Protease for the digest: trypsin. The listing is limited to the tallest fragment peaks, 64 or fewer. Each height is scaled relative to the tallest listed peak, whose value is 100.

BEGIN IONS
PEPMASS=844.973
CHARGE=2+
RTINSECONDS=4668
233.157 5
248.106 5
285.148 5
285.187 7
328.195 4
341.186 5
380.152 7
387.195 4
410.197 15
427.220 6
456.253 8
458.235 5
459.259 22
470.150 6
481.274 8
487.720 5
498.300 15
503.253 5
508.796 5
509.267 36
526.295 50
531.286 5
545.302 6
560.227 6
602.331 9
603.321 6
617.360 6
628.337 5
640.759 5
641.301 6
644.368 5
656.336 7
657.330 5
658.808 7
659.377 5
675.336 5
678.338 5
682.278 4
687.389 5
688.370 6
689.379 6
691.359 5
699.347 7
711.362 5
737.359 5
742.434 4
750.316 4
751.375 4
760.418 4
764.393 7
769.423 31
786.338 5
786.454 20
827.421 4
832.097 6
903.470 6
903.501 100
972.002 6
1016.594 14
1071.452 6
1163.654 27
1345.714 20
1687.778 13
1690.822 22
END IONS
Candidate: AVAANVFIPFTVGGGIR (90%)
Elemental formula: C79H125N21O20; Monoisotopic mass: 1687.9410 Da; Share of listed intensity explained: 53%; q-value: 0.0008; Stretches of unproven order: A1-V6, P9-F10, T11-V12, G13-R17
Peak annotations: 903.501 (y9), 526.295 (b6), 509.267 (b6-NH3), 769.423 (b8-NH3), 1163.654 (y11), 459.259 (y5), 786.454 (b8), 410.197 (b5-NH3), 498.300 (a6), 1016.594 (y10), 656.336 (b7-NH3), 659.377 (y7), 508.796 (y10++), 328.195 (y3-NH3)